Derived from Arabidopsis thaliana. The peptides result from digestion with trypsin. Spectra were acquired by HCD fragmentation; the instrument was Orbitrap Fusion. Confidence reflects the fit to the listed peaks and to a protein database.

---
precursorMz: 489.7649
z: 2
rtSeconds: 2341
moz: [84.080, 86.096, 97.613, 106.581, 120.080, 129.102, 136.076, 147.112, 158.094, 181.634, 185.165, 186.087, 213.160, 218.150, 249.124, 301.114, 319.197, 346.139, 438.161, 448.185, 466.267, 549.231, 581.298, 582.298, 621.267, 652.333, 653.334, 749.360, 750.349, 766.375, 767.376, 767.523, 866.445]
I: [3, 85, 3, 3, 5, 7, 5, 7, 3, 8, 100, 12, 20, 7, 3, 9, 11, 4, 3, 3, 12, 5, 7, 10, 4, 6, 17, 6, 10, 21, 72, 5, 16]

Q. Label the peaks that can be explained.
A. a2 (185.165) | imm. L/I (86.096) | y7 (766.375) | b2 (213.160) | y4 (466.267) | internal-NA (186.087) | y3 (319.197) | internal-NAD (301.114) | y1-18 (129.102) | y2 (218.150) | y5 (581.298) | y1 (147.112) | y6 (652.333) | imm. F (120.080) | internal-FT (249.124) | internal-NA-28 (158.094) | internal-NADF (448.185) | imm. K-17 (84.080)

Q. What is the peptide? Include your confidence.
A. LVNADFTAK
Confidence: 0.99

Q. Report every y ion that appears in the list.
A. y1, y2, y3, y4, y5, y6 and y7.